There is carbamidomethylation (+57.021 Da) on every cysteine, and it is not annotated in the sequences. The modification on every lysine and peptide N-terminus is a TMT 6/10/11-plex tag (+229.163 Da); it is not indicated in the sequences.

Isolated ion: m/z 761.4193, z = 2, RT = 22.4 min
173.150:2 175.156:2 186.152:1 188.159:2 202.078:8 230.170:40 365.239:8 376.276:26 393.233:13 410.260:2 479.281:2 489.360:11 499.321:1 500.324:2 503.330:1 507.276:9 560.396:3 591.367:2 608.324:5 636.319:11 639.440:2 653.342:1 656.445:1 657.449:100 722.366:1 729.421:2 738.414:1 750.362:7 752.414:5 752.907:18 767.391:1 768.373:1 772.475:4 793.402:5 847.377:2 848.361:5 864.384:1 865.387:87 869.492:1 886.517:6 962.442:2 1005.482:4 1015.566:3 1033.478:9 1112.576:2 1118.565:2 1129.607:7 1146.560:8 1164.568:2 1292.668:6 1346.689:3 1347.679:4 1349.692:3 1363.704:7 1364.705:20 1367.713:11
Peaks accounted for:
230.170,tag ion
365.239,a1
376.276,y1
393.233,b1
479.281,a2
489.360,y2
507.276,b2
560.396,y3
608.324,a3
636.319,b3
639.440,y4-H2O
657.449,y4
722.366,a4
750.362,b4
752.414,p-H2O++
752.907,p-NH3++
772.475,y5
847.377,b5-H2O
848.361,b5-NH3
865.387,b5
869.492,y6-NH3
886.517,y6
962.442,b6
1005.482,a7
1015.566,y7
1033.478,b7
1112.576,y8-NH3
1118.565,a8
1129.607,y8
1146.560,b8
Plausible peptides: {"YNENDPALK": "99%"}
Modifications: only the fixed ones | Elemental formula: C62[13C]8H110N14[15N]2O21 | Explained intensity: 81% | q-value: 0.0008

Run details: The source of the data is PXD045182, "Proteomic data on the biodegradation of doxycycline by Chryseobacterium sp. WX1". The specimen is from Chryseobacterium sp. P567. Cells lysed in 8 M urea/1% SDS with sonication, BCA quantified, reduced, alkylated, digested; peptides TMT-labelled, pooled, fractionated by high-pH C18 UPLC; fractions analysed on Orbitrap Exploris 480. Recorded for this sample: strain: WX1; material: cells; time: 24 h; medium: doxycycline degradation medium. Proteins were subjected to digestion with trypsin. The fragmentation method was HCD, and the measurements were made on Orbitrap Exploris 480.